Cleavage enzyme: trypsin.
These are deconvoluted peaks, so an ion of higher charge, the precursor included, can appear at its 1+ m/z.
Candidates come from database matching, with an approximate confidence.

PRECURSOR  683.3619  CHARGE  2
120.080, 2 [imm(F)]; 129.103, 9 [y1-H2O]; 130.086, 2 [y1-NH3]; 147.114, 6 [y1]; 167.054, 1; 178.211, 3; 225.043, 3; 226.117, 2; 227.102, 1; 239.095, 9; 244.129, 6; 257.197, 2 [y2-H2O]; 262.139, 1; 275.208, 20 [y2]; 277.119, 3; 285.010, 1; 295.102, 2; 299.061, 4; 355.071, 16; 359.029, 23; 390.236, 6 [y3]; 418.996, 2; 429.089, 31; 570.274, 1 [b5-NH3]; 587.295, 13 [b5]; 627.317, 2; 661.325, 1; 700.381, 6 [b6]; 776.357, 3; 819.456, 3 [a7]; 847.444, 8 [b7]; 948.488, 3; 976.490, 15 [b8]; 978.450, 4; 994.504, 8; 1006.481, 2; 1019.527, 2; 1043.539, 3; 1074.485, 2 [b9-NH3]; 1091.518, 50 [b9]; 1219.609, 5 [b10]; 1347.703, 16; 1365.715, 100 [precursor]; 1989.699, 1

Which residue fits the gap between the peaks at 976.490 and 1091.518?
Spacing 115.028 -> asparagine (N) with deamidation, residue mass 115.027.

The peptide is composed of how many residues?
Number of residues: 11.

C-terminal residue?
Lysine, written K.

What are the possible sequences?
RAPFDLFEN[Deamidated]KK
Estimated probability: 99%
Competing matches: n/a

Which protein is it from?
Heat shock protein 83 (SFRICE030031.2, A0A2H1WKY2, Spodoptera frugiperda), residues 332 to 342; it is shared, with other genes numbering 2.